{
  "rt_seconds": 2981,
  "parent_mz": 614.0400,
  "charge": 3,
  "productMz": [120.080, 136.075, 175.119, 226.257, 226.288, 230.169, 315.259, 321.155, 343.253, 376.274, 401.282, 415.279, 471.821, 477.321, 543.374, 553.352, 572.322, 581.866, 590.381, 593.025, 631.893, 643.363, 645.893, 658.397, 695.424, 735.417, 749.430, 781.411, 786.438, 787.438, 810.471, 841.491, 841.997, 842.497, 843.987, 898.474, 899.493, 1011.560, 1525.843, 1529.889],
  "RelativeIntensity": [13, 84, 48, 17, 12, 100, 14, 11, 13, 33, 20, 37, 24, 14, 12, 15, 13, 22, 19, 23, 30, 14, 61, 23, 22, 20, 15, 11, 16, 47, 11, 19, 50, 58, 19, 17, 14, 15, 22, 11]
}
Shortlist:
1. (+229.16)-LK(+229.16)ELYGQVLYR (prob. 0.99)
Modifications: a TMT 6/10/11-plex tag on the N-terminus and a TMT 6/10/11-plex tag on K2
Chemical formula: C81[13C]8H144N18[15N]2O21
Monoisotopic mass: 1839.1024 Da
Intensity explained: 50%
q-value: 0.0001
From protein: Signal recognition particle subunit SRP72 (SRP72, O76094)
Location: 111-121
Taxon: Homo sapiens
Order not shown by the fragments: K2-E3, L9-Y10
Matched peaks: Imm-Y = 136.075 | y1 = 175.119 | intact tag = 230.169 | a1 = 315.259 | y2-NH3 = 321.155 | b1 = 343.253 | b3^2 = 415.279 | b4^2 = 471.821 | b5^2 = 553.352 | b6^2 = 581.866 | b7^2 = 645.893 | b8^2 = 695.424 | y6 = 735.417 | y10^2 = 749.430 | y7 = 898.474 | y8 = 1011.560

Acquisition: The sample analysed here came from Homo sapiens. Experimental condition: strain: SaOS-2; material: osteosarcoma cells; tmt mix: MST4 overexpression and empty vector control, three replicates each. Proteolysis: trypsin. For these measurements the instrument was Orbitrap Fusion and fragmentation was done by HCD.